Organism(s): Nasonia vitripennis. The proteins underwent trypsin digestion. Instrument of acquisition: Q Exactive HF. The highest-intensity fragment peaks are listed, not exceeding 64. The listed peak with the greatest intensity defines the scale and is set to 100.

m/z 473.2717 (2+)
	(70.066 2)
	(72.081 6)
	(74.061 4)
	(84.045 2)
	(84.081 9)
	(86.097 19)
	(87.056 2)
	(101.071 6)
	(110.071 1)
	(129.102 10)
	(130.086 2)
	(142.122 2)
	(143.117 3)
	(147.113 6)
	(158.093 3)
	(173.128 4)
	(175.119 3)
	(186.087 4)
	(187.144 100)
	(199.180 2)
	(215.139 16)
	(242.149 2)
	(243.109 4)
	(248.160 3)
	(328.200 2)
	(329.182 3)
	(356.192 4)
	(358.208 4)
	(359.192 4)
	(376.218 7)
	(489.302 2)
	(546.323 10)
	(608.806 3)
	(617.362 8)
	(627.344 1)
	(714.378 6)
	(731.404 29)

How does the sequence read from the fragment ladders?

The precursor sits at m/z 473.2717 with charge 2+, so the neutral mass is 944.529 Da.

Here is the y series, read from the C-terminus and starting from water plus a proton (19.018):
y1 147.113: +128.095 = K
y2 248.160: +101.047 = T
y3 376.218: +128.058 = Q
y4 489.302: +113.084 = L/I
y5 546.323: +57.021 = G
y6 617.362: +71.039 = A
y7 731.404: +114.042 = N
MH+ exceeds the last y ion by 214.13, corresponding to perhaps L/I + T (order unknown)

The b-ion series, read from the N-terminus, with a start of 1.007 (one proton):
b2 215.139: +214.132 = perhaps L/I + T (order unknown)
b3 329.182: +114.043 = N

These singly charged ions give only part of the sequence: <gap 214.132>NAGLQTK. Read L as L or I.

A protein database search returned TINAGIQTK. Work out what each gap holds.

The gap of 214.132 is TI, calculated 214.132.
Peptide mass: 944.529 Da (calculated).

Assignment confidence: confident, 99%
Fragment matches:
74.061	a1
84.045	Imm-Q-NH3
84.081	Imm-K-NH3
86.097	Imm-L/I
87.056	Imm-N
101.071	Imm-Q
129.102	y1-H2O
130.086	y1-NH3
147.113	y1
158.093	int(NA-CO)
186.087	int(NA)
187.144	a2
215.139	b2
242.149	int(IQ)
243.109	int(NAG)
248.160	y2
329.182	b3
356.192	int(INAG)
358.208	y3-H2O
359.192	y3-NH3
376.218	y3
489.302	y4
546.323	y5
617.362	y6
714.378	y7-NH3
731.404	y7